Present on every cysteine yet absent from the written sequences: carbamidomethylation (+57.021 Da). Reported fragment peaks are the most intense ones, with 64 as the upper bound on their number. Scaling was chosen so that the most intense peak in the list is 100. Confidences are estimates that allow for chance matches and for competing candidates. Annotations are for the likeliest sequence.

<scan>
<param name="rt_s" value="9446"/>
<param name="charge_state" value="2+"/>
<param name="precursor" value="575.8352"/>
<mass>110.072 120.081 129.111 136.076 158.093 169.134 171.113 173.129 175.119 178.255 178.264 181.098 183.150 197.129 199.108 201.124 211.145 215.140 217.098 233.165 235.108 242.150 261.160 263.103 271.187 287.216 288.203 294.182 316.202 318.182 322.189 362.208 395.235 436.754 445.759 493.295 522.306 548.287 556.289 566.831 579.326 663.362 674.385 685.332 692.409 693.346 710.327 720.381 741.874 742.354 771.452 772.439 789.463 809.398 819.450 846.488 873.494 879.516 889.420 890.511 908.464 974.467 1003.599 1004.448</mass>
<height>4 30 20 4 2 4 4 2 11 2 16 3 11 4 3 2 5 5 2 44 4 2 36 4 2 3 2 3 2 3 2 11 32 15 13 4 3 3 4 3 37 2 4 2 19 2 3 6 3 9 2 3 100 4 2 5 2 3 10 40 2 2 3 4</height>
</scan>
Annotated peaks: 120.081 F immonium | 158.093 y1-17 | 171.113 int IG | 175.119 y1 | 181.098 int TP-18 | 183.150 int PI-28 | 197.129 int LT-18 | 199.108 int TP | 211.145 int PI | 215.140 int LT | 217.098 int SF-18 | 233.165 a2 | 235.108 int SF | 261.160 b2 | 288.203 y2 | 362.208 b3 | 395.235 y7(2+) | 436.754 y8-18(2+) | 445.759 y8(2+) | 493.295 y9-18(2+) | 522.306 y4 | 566.831 prec-18(2+) | 579.326 y5 | 692.409 y6 | 771.452 y7-18 | 772.439 y7-17 | 789.463 y7 | 890.511 y8 | 1003.599 y9
Rank 1: FLTPIGSFLR (99%)
Calculated mass: 1149.6546 Da
Error: +1.1 ppm
Backbone bonds with an ion: 8 of 9
Source protein: Galactosyltransferase protein (lpsB1, Q2K1T1)
Taxon: Rhizobium etli
Observed mass: 1149.656 Da

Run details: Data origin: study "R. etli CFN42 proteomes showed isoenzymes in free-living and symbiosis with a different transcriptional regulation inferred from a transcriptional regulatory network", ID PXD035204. The sample originates from Rhizobium etli CFN 42. Experimental condition: strain: CFN42; material: free-living cells; setting: free-living culture; time: 6 h growth; medium: minimal medium with ammonium chloride and succinate. Protease: trypsin. Mass spectrometer LTQ, fragmentation HCD.